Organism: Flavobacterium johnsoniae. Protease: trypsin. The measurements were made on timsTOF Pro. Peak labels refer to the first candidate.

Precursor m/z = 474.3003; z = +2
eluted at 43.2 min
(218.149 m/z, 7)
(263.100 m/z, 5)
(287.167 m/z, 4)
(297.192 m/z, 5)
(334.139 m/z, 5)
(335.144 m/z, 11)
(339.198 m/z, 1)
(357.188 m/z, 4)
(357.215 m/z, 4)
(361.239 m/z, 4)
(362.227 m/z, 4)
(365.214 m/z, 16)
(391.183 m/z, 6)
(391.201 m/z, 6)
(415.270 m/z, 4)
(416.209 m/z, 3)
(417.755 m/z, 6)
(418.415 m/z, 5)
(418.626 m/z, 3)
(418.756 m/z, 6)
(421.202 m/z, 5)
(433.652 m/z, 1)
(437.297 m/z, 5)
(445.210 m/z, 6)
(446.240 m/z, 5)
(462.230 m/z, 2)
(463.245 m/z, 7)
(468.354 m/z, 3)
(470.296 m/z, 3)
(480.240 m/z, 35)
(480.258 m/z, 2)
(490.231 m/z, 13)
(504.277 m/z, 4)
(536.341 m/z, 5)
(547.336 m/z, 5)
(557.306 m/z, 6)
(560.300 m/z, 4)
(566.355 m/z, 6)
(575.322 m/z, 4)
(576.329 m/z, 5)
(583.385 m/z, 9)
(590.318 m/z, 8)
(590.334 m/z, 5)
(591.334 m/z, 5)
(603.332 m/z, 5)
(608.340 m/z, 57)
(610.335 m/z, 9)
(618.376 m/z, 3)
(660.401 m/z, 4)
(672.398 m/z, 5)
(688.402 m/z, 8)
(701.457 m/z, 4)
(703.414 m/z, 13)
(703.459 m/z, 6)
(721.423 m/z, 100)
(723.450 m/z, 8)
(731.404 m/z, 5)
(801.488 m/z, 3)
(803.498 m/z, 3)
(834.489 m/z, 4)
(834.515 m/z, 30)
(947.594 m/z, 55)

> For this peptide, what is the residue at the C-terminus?
K (lysine).

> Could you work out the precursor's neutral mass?
It comes to 946.586 Da, via (m/z − 1.00728) × 2.

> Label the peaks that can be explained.
218.149,y2 +AK
365.214,y3 +F
480.240,y4 +D
608.340,y5 +K
721.423,y6 +I
834.515,y7 +L
417.755,y7 2+
468.354,b4
583.385,b5 +D
801.488,b7 +FA
462.230,y4-H2O
590.334,y5-H2O
703.414,y6-H2O
566.355,b5-NH3
357.215,b6-NH3 2+
947.594,precursor
263.100,int(DF)
334.139,int(DFA)
470.296,int(LIKD)
504.277,int(IKDF)

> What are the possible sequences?
LLIKDFAK - high, 99%

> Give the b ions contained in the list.
b4, b5 and b7.

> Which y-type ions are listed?
y2, y3, y4, y5, y6 and y7.

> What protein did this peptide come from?
Cell fate regulator YaaT, PSP1 superfamily (Controls sporulation, competence, biofilm development) (SAMN05444388_10888, A0A1M5RBQ2), residues 182 to 189 (shared; other genes: 2).